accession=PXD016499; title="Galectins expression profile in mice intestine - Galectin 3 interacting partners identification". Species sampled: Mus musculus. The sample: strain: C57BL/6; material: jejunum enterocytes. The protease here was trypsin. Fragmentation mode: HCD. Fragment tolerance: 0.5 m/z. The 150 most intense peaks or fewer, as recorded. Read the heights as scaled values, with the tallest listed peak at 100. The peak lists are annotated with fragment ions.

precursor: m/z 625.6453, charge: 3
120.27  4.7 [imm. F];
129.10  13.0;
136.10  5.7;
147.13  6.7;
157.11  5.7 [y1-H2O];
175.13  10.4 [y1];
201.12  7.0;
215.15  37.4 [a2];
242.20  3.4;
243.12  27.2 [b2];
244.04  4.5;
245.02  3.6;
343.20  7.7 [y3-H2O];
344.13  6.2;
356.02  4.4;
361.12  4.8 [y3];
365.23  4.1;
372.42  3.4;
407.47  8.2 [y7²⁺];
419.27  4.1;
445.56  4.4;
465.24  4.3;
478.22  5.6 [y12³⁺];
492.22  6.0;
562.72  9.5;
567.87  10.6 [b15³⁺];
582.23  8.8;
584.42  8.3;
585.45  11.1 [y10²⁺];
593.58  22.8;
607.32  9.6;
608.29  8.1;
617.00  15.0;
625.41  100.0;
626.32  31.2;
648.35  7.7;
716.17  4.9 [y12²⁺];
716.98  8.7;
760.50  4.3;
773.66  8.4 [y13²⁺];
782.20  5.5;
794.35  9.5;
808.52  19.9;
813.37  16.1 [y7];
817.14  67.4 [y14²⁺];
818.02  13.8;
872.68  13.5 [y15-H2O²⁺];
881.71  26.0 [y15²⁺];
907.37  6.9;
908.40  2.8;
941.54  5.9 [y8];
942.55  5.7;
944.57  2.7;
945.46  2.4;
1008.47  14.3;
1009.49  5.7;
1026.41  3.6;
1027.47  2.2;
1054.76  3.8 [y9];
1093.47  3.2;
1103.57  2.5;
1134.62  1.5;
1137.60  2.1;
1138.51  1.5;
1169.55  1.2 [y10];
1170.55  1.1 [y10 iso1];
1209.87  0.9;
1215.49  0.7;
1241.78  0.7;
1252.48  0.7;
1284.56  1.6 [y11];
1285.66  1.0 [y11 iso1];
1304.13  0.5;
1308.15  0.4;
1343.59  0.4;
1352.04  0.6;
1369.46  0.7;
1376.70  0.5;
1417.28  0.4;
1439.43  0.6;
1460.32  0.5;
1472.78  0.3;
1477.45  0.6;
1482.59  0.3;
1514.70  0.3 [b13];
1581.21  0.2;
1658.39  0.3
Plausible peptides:
#1 LESNFDDIKHTTLGER, 99%
Bonds covered: 11 of 15; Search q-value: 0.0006; Protein: Dihydropyrimidine dehydrogenase [NADP(+)] (Dpyd, Q8CHR6); Protein positions: 55-70; Neutral mass: 1873.914 Da; Residues the ladder does not order: H10-L13, G14-E15